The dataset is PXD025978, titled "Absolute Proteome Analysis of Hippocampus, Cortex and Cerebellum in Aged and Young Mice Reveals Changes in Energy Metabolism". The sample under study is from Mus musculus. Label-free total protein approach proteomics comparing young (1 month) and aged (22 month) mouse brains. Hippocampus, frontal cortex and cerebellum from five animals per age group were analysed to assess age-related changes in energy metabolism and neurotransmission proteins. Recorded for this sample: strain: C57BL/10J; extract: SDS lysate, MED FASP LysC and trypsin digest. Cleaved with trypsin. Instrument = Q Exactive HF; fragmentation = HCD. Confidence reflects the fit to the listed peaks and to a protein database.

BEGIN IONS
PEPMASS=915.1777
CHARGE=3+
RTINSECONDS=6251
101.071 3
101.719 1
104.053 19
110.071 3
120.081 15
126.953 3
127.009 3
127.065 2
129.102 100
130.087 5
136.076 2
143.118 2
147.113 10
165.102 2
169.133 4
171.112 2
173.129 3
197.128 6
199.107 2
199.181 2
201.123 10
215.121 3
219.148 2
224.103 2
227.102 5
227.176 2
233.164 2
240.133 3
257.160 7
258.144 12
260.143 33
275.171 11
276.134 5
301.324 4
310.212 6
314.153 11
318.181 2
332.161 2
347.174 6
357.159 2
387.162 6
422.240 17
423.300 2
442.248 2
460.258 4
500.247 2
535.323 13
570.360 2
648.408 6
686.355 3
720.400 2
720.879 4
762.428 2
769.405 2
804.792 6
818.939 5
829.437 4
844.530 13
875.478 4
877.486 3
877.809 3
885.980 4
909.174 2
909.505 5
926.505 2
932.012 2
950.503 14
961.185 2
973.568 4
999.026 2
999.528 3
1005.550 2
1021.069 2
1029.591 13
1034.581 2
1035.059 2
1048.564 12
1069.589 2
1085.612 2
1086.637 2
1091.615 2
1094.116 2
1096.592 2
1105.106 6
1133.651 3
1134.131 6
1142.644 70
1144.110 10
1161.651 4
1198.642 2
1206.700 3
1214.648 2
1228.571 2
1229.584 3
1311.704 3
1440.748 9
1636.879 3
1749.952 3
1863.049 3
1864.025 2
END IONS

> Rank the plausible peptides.
LSMKPEPLFRSVGNTIEPVILFQK
Estimated confidence: 99%
Could also be: n/a

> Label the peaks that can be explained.
ion	m/z
Imm-Q	101.071
Imm-M	104.053
Imm-F	120.081
y1-H2O	129.102
y1-NH3	130.087
y1	147.113
int PV-CO	169.133
a2	173.129
int PV	197.128
int PE-CO	199.107
int IL-CO	199.181
b2	201.123
int PE	227.102
int IL	227.176
y2-H2O	257.160
y2-NH3	258.144
int MK	260.143
y2	275.171
int FQ	276.134
int PVI	310.212
b3-H2O	314.153
b3	332.161
int SMK	347.174
y3	422.240
int PVIL	423.300
b4-H2O	442.248
b4	460.258
y4	535.323
y5	648.408
b6	686.355
y21+++	804.792
b15++	829.437
y7	844.530
y23+++	877.486
b16++	885.980
p-H2O+++	909.174
p-NH3+++	909.505
b17++	950.503
y8	973.568
b18++	999.026
b18++ 13C	999.528
y18-NH3++	1021.069
y18++	1029.591
b19++	1048.564
y19++	1094.116
b20-NH3++	1096.592
b20++	1105.106
y20-NH3++	1134.131
y20++	1142.644
b21++	1161.651